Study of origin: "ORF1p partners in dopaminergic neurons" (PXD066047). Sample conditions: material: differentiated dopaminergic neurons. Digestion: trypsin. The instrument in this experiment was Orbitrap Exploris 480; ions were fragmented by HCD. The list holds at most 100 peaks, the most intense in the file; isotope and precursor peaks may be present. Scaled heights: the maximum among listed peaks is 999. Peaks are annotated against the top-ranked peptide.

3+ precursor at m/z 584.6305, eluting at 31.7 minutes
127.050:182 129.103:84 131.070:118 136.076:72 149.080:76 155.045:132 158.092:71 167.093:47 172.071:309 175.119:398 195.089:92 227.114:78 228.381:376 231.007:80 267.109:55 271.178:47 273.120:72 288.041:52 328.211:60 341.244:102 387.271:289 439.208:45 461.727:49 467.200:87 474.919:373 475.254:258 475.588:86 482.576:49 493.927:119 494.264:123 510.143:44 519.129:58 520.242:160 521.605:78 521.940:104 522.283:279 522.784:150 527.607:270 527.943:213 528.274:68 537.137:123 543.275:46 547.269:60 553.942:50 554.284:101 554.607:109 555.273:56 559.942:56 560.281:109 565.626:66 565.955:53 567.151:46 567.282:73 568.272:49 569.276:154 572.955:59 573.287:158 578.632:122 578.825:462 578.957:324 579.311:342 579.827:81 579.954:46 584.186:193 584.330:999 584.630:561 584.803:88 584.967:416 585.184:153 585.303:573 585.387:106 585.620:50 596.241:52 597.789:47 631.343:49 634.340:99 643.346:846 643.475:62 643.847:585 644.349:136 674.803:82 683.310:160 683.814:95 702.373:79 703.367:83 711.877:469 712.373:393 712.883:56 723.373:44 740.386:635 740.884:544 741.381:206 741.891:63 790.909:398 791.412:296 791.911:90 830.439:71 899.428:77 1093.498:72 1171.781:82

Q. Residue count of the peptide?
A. The peptide has 16 residues.

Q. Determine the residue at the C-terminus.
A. Residue: arginine (R).

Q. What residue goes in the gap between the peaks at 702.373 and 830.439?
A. Peak-to-peak difference 128.066; matches glutamine (Q), residue mass 128.059.

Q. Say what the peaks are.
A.
- 175.119: y(1)
- 387.271: y(3)
- 631.343: y(5)
- 702.373: y(6)
- 830.439: y(7)
- 522.283: y(9)^2
- 578.825: y(10)^2
- 643.346: y(11)^2
- 711.877: y(12)^2
- 740.386: y(13)^2
- 493.927: y(13)^3
- 790.909: y(14)^2
- 527.607: y(14)^3
- 565.626: y(15)^3
- 172.071: b(2)
- 273.120: b(3)
- 467.200: b(5)
- 596.241: b(6)
- 461.727: b(9)^2
- 683.310: b(13)^2
- 158.092: y(1)-NH3
- 271.178: y(2)-NH3
- 634.340: y(11)-H2O^2
- 703.367: y(12)-NH3^2
- 155.045: b(2)-NH3
- 674.803: b(13)-NH3^2
- 439.208: a(5)
- 578.632: prec-H2O^3
- 578.957: prec-NH3^3
- 584.630: prec^3
- 167.093: int(GH-CO)
- 195.089: int(GH)
- 267.109: int(HE)
- 494.264: y(13)^3 13C
- 522.784: y(9)^2 13C
- 527.943: y(14)^3 13C
- 528.274: y(14)^3 13C2
- 565.955: y(15)^3 13C
- 584.967: prec^3 13C
- 585.303: prec^3 13C2
- 643.847: y(11)^2 13C
- 644.349: y(11)^2 13C2
- 683.814: b(13)^2 13C
- 712.373: y(12)^2 13C
- 740.884: y(13)^2 13C
- 741.381: y(13)^2 13C2
- 791.412: y(14)^2 13C
- 791.911: y(14)^2 13C2

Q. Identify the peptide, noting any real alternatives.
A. GNTGHEIGRQAEDVIR
Est. probability: 99%
Competing matches: none